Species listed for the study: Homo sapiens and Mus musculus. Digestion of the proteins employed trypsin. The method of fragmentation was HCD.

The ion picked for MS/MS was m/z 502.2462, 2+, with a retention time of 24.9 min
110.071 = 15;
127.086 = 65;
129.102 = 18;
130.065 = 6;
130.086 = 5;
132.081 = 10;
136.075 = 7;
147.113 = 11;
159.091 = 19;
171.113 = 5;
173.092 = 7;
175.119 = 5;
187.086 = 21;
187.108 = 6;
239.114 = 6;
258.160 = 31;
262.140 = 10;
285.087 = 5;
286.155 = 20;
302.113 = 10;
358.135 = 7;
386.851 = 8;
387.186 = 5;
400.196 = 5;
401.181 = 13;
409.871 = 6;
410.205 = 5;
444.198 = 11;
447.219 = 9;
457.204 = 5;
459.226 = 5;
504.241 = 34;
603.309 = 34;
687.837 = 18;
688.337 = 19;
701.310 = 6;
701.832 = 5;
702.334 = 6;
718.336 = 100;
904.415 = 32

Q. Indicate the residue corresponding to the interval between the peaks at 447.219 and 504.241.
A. The separation is 57.022, consistent with glycine (G) at residue mass 57.021.

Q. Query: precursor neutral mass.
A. 1002.478 Da, calculated as (m/z − 1.00728) × 2.

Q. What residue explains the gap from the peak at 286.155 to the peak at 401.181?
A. The two peaks differ by 115.026; this matches aspartate (D), residue mass 115.027.

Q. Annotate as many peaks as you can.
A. 147.11 = y1; 262.14 = y2; 447.22 = y4; 504.24 = y5; 603.31 = y6; 718.34 = y7; 904.42 = y8; 286.16 = b2; 401.18 = b3; 129.10 = y1-H2O; 130.09 = y1-NH3; 701.31 = y7-NH3; 444.20 = y8-NH3²⁺; 258.16 = a2; 302.11 = WD internal; 358.14 = GGQD internal; 159.09 = Imm-W

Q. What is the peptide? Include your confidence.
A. VWDVGGQDK
Confidence in the match: very strong

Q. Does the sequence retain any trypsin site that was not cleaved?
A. No site was missed.

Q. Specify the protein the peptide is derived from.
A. ADP-ribosylation factor 1 (ARF1, P84077, Homo sapiens), residues 65 to 73 (shared; other genes: 5).